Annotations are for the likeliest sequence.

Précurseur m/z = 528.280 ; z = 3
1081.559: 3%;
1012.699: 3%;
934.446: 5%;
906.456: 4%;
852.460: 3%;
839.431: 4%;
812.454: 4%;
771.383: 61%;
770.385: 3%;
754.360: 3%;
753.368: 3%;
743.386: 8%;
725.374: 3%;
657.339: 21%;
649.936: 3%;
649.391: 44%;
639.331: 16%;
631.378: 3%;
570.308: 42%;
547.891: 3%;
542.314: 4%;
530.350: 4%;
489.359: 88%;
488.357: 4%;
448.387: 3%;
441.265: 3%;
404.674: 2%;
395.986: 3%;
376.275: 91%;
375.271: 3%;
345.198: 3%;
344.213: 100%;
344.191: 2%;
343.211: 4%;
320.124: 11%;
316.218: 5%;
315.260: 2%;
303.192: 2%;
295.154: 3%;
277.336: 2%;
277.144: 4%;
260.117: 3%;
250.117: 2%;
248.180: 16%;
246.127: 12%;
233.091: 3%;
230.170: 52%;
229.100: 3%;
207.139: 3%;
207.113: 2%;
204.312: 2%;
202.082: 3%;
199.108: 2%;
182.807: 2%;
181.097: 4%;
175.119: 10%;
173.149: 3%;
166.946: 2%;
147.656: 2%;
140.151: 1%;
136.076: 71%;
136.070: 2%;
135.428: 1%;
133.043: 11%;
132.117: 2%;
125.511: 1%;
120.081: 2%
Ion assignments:
376.275	y_1 +K(+229.16)
489.359	y_2 +L
649.391	y_3 +C(+57.02)
812.454	y_4 +Y
344.213	b_1 +(+229.16)-N
441.265	b_2 +P
570.308	b_3 +E
657.339	b_4 +S
771.383	b_5 +N
934.446	b_6 +Y
631.378	y_3-H2O
639.331	b_4-H2O
753.368	b_5-H2O
754.360	b_5-NH3
316.218	a_1
542.314	a_3
743.386	a_5
906.456	a_6
202.082	int(SN)
133.043	imm. C(cam)
136.076	imm. Y
230.170	whole tag
Best candidate: (+229.16)-NPESNYC(+57.02)LK(+229.16)
P(correct): 99%
PTMs: a TMT 6/10/11-plex tag on the N-terminus, carbamidomethylation on C7 and a TMT 6/10/11-plex tag on K9
Chemical formula: C63[13C]8H113N15[15N]2O21S
Monoisotopic mass: 1581.8227 Da
Matched intensity: 80%
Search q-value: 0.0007
Residues whose order the peaks leave open: none

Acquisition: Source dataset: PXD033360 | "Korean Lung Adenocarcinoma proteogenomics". Taxonomy: Homo sapiens. Recorded for this sample: material: lung tissue; clinical group: never-smoker lung adenocarcinoma without EGFR or ALK alteration; extract: tryptic peptides, high-pH reversed-phase fraction, global proteome; fraction: 12. Digestion protease: trypsin. Run on Q Exactive, fragmented with HCD.